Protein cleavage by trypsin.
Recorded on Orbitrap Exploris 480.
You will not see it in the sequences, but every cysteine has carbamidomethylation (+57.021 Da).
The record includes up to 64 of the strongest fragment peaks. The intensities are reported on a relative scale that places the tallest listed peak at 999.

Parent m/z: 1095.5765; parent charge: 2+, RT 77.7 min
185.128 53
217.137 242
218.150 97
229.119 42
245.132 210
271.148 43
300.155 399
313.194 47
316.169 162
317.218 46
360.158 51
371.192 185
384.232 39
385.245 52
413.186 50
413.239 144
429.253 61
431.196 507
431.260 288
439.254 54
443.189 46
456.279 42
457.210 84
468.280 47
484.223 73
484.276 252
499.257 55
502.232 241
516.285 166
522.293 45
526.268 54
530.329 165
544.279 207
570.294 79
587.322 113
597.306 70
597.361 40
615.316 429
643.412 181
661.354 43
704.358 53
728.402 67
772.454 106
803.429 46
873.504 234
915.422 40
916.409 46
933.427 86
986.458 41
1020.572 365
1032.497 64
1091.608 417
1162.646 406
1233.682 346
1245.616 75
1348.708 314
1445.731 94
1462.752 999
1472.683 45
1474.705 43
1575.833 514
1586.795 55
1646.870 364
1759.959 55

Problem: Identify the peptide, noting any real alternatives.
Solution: MLADLAINDAAAFTELVNVAK (confidence 99%)

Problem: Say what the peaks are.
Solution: y14 at 1462.752; y15 at 1575.833; b4 at 431.196; b6 at 615.316; y10 at 1091.608; y11 at 1162.646; int(LAD) at 300.155; y9 at 1020.572; y16 at 1646.870; y12 at 1233.682; y13 at 1348.708; y4 at 431.260; a2 at 217.137; y8 at 873.504; b2 at 245.132; b5 at 544.279; int(ADLA) at 371.192; y6 at 643.412; a5 at 516.285; y5 at 530.329; b3 at 316.169; int(LADL) at 413.239; a6 at 587.322; y7 at 772.454; y2 at 218.150; y14-17 at 1445.731; b6-18 at 597.306; b7 at 728.402; y17 at 1759.959; b5-18 at 526.268; int(LA) at 185.128; b4-18 at 413.186; y3 at 317.218; int(DL) at 229.119